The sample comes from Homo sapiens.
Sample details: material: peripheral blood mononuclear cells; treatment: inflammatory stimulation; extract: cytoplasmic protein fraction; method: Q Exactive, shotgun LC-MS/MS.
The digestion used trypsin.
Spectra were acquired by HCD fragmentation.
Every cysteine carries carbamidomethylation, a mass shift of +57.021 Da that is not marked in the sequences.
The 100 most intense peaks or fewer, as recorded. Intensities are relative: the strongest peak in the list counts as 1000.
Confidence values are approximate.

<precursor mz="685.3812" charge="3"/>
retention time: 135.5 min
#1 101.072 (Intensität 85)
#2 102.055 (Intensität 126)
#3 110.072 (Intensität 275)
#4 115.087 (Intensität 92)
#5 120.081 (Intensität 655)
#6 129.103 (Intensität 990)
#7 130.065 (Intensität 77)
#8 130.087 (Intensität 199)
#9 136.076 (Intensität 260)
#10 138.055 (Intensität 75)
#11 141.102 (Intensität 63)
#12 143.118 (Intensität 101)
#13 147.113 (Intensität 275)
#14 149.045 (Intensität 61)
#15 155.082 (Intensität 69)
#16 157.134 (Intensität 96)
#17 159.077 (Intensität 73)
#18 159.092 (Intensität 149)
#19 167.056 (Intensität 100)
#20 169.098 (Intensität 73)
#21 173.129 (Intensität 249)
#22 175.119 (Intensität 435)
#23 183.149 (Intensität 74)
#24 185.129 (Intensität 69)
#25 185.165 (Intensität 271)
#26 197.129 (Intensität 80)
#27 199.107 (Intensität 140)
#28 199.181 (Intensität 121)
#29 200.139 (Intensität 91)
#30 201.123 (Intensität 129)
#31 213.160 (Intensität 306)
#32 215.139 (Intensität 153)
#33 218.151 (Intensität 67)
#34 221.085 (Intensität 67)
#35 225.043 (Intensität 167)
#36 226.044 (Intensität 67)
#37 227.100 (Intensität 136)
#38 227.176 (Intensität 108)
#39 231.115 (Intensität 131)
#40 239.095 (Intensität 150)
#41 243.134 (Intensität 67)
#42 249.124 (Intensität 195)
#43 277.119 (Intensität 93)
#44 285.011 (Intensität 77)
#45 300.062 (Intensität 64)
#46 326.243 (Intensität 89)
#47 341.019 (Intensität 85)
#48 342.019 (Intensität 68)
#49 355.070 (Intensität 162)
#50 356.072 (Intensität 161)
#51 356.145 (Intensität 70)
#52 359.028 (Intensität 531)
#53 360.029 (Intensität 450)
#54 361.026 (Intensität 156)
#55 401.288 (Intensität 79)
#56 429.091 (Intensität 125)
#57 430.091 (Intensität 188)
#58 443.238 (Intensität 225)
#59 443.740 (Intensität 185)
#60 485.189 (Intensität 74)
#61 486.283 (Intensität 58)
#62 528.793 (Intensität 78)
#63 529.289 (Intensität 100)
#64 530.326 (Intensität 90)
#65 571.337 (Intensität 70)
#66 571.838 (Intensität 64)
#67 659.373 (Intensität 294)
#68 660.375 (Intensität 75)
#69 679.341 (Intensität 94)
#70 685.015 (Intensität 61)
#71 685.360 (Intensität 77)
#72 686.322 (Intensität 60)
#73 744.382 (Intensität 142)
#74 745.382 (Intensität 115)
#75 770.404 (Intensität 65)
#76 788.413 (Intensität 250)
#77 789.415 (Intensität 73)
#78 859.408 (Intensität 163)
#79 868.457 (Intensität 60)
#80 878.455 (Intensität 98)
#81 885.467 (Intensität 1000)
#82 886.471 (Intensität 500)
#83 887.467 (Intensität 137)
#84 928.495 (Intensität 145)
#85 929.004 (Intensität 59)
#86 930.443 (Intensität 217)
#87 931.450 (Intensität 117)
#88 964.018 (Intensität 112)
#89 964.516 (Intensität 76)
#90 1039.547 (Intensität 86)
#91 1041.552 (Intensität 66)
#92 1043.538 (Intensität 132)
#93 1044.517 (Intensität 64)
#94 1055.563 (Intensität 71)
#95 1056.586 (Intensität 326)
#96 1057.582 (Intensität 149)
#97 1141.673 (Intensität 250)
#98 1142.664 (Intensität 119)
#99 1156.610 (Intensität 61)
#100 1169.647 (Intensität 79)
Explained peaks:
  175.119 y1
  401.288 y3
  530.326 y4
  659.373 y5
  788.413 y6
  885.467 y7
  443.238 y7++
  1055.563 y9
  200.139 b2
  1056.586 b10
  528.793 b10++
  770.404 y6-H2O
  868.457 b8-H2O
  1039.547 b10-NH3
  356.145 int. PEE
  485.189 int. PEEE
  102.055 imm(E)
  443.740 y7++ M+1
  660.375 y5 M+1
  789.415 y6 M+1
  886.471 y7 M+1
  887.467 y7 M+2
  1057.582 b10 M+1
Call: KASSRLENLGIPEEELLR
Posterior probability: 99%
Modifications: none
Mass error: +2.4 ppm
Explained intensity: 29%
Backbone bonds with an ion: 9 of 17
Protein's organism: Homo sapiens
Measured neutral mass: 2053.122 Da